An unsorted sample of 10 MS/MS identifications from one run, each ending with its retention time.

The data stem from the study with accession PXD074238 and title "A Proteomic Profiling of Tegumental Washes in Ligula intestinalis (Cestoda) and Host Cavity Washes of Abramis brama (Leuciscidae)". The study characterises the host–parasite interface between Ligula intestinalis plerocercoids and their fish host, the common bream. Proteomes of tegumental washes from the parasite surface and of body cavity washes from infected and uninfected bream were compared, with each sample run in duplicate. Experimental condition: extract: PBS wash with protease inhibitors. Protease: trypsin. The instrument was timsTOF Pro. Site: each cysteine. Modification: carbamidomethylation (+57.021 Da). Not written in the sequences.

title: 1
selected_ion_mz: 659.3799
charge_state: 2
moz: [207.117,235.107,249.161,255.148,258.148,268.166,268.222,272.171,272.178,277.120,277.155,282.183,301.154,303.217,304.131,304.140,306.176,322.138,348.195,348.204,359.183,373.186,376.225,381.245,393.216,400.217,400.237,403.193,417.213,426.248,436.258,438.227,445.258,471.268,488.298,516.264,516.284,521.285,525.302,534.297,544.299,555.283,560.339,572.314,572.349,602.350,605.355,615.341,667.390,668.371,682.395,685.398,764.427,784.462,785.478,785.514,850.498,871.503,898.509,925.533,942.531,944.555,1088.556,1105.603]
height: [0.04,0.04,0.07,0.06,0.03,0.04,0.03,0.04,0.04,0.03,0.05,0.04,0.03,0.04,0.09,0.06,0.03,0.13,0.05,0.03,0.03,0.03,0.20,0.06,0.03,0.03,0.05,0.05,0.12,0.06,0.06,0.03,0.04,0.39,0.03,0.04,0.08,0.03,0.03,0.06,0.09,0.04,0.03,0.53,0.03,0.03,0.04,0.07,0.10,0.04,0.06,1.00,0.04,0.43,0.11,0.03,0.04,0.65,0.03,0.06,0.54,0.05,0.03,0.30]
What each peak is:
y2 272.17
y3 400.24
y4 471.27
y5 572.31
y6 685.40
y7 784.46
y8 871.50
y8(2+) 436.26
y9 942.53
y10 1105.60
b3 376.23
b5 534.30
y2-NH3 255.15
y5-NH3 555.28
y6-H2O 667.39
y6-NH3 668.37
y10-NH3 1088.56
y10-H2O(2+) 544.30
b5-H2O 516.28
b6-H2O 615.34
int(YA) 235.11
int(LY-CO) 249.16
int(LY) 277.16
int(TAQ) 301.15
int(YAS-H2O) 304.13
int(YAS) 322.14
int(LYA) 348.20
Call: VLYASVLTAQPR
Reliability: very high, 99%
RT: 44.2 min

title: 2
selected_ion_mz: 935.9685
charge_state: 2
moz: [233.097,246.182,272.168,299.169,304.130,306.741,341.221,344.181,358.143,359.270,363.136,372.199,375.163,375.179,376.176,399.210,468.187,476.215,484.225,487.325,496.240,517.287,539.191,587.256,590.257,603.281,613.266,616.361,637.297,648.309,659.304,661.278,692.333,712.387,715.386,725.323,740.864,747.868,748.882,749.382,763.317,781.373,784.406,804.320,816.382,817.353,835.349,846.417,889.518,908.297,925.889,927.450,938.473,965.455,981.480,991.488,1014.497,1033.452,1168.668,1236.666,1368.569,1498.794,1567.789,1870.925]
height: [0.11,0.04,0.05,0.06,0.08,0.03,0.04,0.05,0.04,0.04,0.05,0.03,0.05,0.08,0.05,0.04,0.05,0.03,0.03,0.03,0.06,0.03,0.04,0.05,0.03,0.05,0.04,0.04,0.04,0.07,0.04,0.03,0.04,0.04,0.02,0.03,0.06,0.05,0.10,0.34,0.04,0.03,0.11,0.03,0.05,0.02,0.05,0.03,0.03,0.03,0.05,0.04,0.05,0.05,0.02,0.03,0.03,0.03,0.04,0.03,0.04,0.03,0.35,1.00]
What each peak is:
y2 246.18
y3 359.27
y4 487.33
y5 616.36
y10 1236.67
y12(2+) 748.88
y13 1567.79
y13(2+) 784.41
b2 233.10
b3 304.13
b4 375.16
b8 835.35
y7-H2O 889.52
b8-H2O 817.35
precursor-NH3(2+) 927.45
precursor 1870.93
Call: TMAAPYAEEYKEQLVK
Reliability: very high, 99%
RT: 38.5 min

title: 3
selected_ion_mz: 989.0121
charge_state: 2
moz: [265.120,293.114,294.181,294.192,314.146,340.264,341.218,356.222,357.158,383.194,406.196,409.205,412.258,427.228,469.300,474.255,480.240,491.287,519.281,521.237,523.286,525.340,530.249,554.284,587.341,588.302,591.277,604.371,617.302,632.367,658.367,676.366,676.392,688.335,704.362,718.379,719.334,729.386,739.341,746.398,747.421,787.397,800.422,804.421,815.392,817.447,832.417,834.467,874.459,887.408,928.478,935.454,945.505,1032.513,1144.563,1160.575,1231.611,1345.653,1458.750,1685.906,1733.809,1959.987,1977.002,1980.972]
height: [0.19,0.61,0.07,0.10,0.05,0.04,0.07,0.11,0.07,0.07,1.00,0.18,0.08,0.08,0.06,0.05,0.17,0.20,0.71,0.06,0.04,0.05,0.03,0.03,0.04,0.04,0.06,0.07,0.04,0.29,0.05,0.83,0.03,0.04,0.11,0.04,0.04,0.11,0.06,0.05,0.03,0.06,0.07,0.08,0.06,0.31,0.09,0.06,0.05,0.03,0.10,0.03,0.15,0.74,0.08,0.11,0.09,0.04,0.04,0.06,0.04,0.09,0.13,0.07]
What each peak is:
y2 294.18
y3 409.21
y4 480.24
y6 676.37
y7 804.42
y8 935.45
y9 1032.51
y10 1160.58
y11 1231.61
y12 1345.65
y13 1458.75
b2 293.11
b3 406.20
b4 519.28
b5 632.37
b6 746.40
b7 817.45
b8 945.51
y6-H2O 658.37
y7-NH3 787.40
b6-NH3 729.39
b7-NH3 800.42
b8-NH3 928.48
a2 265.12
a4 491.29
a5 604.37
precursor 1977.00
int(NAQ) 314.15
int(LIN) 341.22
int(QPM) 357.16
int(PVAD) 383.19
int(LINA) 412.26
int(INAQ) 427.23
int(ELLI) 469.30
Call: YELLINAQPMQPVADFK
Reliability: very high, 99%
RT: 60.4 min

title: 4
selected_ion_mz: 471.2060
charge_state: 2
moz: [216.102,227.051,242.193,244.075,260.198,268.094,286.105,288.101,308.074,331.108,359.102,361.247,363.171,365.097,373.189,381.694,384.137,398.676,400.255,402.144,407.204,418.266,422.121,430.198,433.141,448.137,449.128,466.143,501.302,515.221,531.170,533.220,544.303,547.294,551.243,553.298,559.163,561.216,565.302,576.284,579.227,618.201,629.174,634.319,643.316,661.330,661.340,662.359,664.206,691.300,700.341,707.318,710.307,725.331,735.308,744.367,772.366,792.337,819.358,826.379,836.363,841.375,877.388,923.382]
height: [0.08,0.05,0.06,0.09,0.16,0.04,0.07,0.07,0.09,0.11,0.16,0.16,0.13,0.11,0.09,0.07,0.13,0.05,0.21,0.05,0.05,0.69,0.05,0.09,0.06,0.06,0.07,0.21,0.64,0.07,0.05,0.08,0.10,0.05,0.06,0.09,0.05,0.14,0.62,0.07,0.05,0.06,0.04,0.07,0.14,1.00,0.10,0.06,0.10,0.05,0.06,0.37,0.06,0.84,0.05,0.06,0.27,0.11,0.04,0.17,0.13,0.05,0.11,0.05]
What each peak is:
y2 260.20
y3 361.25
y4 418.27
y5 565.30
y6 725.33
y6(2+) 363.17
y7 826.38
y4-H2O 400.26
y5-CH4SO 501.30
y5-H2O 547.29
y6-CH4SO 661.33
y6-H2O 707.32
b3-H2O 359.10
b6-H2O 664.21
int(CM(+15.99)G) 365.10
int(TCM(+15.99)G) 466.14
Call: DTCM(+15.99)GTLK
Reliability: very high, 99%
RT: 11.6 min

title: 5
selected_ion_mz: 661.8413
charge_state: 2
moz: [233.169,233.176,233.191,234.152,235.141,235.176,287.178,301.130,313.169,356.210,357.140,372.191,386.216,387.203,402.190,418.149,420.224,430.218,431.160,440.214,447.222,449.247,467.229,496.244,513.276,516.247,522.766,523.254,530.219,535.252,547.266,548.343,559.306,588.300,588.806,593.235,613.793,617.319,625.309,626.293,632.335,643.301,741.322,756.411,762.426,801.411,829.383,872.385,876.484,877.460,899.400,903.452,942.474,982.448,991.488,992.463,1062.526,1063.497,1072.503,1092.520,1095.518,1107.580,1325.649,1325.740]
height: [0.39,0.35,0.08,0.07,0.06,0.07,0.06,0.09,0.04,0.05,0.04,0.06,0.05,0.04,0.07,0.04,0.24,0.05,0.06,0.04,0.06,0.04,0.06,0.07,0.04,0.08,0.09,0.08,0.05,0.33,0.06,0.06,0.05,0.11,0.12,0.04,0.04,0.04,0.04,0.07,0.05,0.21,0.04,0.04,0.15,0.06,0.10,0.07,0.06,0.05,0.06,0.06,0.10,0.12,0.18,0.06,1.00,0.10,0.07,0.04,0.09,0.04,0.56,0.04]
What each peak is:
y3 420.22
y4 535.25
y6 762.43
y8 991.49
y8(2+) 496.24
y9 1062.53
y10(2+) 588.30
b4 447.22
b8 903.45
y7-NH3(2+) 430.22
y9-H2O(2+) 522.77
y9-NH3(2+) 523.25
b6-NH3 643.30
b9-NH3 1072.50
a2 233.17
y10(2+) isotope 588.81
Call: FIADNVKDWSK
Reliability: very high, 99%
RT: 35.7 min

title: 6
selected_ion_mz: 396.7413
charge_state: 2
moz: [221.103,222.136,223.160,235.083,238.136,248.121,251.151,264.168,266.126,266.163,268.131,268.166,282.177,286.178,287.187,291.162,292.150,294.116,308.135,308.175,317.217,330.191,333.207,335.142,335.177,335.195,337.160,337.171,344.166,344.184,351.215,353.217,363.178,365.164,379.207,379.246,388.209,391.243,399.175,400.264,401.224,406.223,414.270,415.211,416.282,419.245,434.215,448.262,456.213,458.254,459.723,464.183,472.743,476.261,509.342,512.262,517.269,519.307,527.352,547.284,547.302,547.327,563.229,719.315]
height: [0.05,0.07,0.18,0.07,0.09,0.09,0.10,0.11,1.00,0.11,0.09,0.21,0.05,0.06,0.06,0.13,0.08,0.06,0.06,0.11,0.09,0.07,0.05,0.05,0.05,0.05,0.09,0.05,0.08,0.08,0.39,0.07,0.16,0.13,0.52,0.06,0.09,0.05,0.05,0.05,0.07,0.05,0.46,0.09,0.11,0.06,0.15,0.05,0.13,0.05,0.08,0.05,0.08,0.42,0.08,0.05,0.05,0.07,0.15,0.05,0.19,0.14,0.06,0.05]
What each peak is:
y3 317.22
y4 414.27
y5 527.35
b3 266.13
b4 379.21
b5 476.26
b6 547.30
b5-H2O 458.25
a4 351.22
a6 519.31
int(PAV) 268.17
Call: AGHLPAVK
Reliability: high, 85%
RT: 16.6 min

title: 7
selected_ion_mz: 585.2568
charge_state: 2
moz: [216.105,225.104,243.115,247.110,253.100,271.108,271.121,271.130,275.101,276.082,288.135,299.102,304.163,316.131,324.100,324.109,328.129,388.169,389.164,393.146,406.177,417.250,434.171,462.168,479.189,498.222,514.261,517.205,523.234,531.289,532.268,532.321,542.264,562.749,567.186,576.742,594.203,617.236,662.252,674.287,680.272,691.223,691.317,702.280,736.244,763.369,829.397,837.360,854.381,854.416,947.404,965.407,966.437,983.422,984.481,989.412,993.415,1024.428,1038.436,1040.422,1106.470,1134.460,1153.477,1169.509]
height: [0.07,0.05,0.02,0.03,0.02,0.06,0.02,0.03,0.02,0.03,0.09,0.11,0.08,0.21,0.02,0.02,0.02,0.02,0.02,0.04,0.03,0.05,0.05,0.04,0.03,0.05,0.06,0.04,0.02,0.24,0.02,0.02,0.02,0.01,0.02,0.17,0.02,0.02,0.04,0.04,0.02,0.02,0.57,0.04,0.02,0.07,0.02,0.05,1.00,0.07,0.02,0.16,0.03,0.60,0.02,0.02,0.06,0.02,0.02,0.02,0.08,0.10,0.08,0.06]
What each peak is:
y2 304.16
y3 417.25
y4 531.29
y5 691.32
y6 854.38
y7 983.42
b2 316.13
b3 479.19
y4-NH3 514.26
y5-NH3 674.29
y6-NH3 837.36
y7-H2O 965.41
b5-NH3 736.24
a2 288.14
precursor-NH3(2+) 576.74
precursor 1169.51
int(YC) 324.10
int(CNIE) 517.21
int(EYCN) 567.19
Call: WEYCNIER
Reliability: very high, 99%
RT: 31.9 min

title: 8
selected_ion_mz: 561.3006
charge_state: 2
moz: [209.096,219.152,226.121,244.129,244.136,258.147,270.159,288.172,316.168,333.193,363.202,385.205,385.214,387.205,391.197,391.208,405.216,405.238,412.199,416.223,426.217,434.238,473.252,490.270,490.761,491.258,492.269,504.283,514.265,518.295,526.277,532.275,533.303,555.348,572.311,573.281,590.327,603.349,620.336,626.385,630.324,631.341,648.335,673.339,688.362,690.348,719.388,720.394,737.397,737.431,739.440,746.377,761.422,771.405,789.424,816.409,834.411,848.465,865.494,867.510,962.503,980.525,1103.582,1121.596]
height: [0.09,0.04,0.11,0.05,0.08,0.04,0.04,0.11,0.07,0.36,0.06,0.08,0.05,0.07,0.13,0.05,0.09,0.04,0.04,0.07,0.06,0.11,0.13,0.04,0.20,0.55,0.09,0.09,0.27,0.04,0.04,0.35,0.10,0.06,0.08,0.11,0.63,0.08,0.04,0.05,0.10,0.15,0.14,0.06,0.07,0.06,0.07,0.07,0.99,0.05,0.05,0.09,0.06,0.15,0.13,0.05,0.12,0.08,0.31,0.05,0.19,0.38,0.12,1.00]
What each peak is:
y2 333.19
y3 434.24
y4 491.26
y5 590.33
y6 737.40
y7 865.49
y8 980.53
y8(2+) 490.76
b3 385.21
b4 532.28
b5 631.34
b6 688.36
b7 789.42
y2-NH3 316.17
y3-H2O 416.22
y4-H2O 473.25
y5-H2O 572.31
y6-H2O 719.39
y7-NH3 848.47
y8-H2O 962.50
b4-H2O 514.27
b7-H2O 771.41
a4 504.28
a5 603.35
precursor 1121.60
int(DK) 244.13
int(DKF) 391.20
Call: (+42.01)-VDKFVGTWK
Reliability: very high, 99%
RT: 49.8 min

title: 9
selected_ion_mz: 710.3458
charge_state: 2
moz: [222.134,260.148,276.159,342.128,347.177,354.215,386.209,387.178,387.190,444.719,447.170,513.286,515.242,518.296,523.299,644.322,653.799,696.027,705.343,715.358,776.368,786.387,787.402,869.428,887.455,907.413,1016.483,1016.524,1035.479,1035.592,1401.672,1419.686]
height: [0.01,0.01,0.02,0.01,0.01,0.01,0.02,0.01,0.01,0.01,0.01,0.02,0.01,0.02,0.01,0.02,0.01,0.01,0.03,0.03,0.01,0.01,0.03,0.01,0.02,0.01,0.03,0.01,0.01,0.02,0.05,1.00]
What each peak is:
y2 276.16
y6 705.34
y7 776.37
y8 907.41
y9 1035.48
y11(2+) 653.80
b4 513.29
b5 644.32
b6 715.36
b7 786.39
b8 887.46
b9 1016.48
y3-H2O 386.21
y3-NH3 387.19
y4-H2O 515.24
b8-H2O 869.43
precursor 1419.69
Call: IRDQMAATEQEK
Reliability: very high, 99%
RT: 14.6 min

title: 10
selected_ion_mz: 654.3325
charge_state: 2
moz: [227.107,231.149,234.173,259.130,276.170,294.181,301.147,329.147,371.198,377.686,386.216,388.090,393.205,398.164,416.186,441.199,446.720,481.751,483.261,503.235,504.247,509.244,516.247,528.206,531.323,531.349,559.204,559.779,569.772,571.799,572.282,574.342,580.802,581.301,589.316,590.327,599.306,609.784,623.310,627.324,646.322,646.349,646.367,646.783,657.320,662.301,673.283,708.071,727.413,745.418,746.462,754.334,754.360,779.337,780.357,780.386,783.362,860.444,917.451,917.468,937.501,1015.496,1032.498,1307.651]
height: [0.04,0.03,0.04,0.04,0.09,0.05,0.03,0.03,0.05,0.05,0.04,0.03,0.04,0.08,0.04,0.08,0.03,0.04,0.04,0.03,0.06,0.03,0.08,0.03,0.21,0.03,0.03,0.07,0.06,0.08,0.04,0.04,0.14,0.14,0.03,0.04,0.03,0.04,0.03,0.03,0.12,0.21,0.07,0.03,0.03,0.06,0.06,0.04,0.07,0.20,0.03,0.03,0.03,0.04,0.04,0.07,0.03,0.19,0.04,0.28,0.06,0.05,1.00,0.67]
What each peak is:
y5 531.32
y6 646.35
y7 745.42
y8 860.44
y9 917.47
y10 1032.50
y11(2+) 580.80
b2 276.17
y7-H2O 727.41
y11-NH3(2+) 572.28
precursor 1307.65
y11(2+) isotope 581.30
Call: FKDGDVDGVLSR
Reliability: very high, 99%
RT: 31.2 min